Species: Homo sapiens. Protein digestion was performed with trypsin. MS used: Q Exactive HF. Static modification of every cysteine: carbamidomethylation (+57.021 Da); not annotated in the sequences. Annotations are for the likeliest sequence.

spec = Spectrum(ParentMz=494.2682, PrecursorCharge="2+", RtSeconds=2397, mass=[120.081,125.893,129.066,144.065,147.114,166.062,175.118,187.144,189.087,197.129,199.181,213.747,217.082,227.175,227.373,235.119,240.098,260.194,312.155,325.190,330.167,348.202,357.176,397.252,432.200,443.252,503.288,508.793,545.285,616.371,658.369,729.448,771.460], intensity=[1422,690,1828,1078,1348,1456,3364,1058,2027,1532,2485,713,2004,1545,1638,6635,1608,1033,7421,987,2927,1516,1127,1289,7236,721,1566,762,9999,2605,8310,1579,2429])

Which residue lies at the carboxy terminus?
R, arginine.

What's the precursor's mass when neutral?
In daltons, 986.522, from (m/z − 1.00728) × 2.

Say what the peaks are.
y4 at 545.285 | y5 at 658.369 | b3-H2O at 312.155 | y3 at 432.200 | y1 at 175.118 | b3 at 330.167 | int II-CO at 199.181 | y6 at 771.460 | a2 at 189.087 | b2 at 217.082 | int II at 227.175 | b4 at 443.252

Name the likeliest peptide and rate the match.
DTIIIPCR [90%] / DTLILPCR [5%]

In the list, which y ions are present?
y1, y3, y4, y5 and y6.